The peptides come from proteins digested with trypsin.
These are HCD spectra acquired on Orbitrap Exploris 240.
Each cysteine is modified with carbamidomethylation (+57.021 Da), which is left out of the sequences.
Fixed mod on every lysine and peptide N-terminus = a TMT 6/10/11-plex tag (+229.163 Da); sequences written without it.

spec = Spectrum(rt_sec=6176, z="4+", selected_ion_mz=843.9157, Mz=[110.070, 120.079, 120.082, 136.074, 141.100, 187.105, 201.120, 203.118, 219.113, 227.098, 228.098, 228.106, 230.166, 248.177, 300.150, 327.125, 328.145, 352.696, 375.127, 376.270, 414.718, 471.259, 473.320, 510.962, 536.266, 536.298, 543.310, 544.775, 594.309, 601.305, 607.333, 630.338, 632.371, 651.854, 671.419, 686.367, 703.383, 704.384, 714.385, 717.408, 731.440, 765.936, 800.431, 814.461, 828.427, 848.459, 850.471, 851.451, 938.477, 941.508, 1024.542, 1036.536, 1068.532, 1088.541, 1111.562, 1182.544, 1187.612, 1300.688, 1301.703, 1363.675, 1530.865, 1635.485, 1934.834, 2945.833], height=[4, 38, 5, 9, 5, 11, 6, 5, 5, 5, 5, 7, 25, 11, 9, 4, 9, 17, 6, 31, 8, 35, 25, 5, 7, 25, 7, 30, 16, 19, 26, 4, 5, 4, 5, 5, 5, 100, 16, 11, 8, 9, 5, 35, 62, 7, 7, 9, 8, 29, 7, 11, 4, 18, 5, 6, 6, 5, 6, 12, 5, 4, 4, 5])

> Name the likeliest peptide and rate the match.
- QQDLNIM[+15.9949]VLASSSTVVMQDESFPACK 0.99

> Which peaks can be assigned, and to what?
376.270 is y1 | 536.298 is y2 | 607.333 is y3 | 704.384 is y4 | 352.696 is y4++ | 851.451 is y5 | 938.477 is y6 | 1182.544 is y8 | 601.305 is b3 | 714.385 is b4 | 828.427 is b5 | 941.508 is b6 | 1088.541 is b7 | 1187.612 is b8 | 1300.688 is b9 | 1024.542 is b7-CH4SO | 800.431 is a5 | 201.120 is int TV | 375.127 is int MQD | 120.079 is immonium F | 230.166 is intact tag

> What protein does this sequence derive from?
Microtubule-associated protein 1B (Map1b, P14873), residues 2436 to 2461.

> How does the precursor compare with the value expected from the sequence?
Computed m/z 843.9277, giving -14.2 ppm error.